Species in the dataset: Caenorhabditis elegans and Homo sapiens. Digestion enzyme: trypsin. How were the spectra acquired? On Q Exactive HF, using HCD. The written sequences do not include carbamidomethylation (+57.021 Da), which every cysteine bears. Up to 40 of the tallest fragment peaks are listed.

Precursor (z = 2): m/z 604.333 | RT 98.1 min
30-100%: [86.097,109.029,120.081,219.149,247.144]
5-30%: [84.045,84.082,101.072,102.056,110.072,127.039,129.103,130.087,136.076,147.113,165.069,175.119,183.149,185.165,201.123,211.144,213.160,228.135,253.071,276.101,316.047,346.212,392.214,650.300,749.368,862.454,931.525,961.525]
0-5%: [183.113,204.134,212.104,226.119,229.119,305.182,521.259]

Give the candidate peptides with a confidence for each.
VFVLVEESTGK
P(correct): 99%

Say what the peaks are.
86.10 -> Imm-L/I; 120.08 -> Imm-F; 247.14 -> b2; 219.15 -> a2; 862.45 -> y8; 129.10 -> y1-H2O; 749.37 -> y7; 147.11 -> y1; 650.30 -> y6; 346.21 -> b3; 961.53 -> y9; 185.17 -> int. VL-CO; 130.09 -> y1-NH3; 392.21 -> y4; 84.08 -> Imm-K-NH3; 84.05 -> Imm-E-H2O; 102.06 -> Imm-E; 213.16 -> int. VL; 201.12 -> int. VE-CO; 204.13 -> y2; 521.26 -> y5; 229.12 -> int. VE; 305.18 -> y3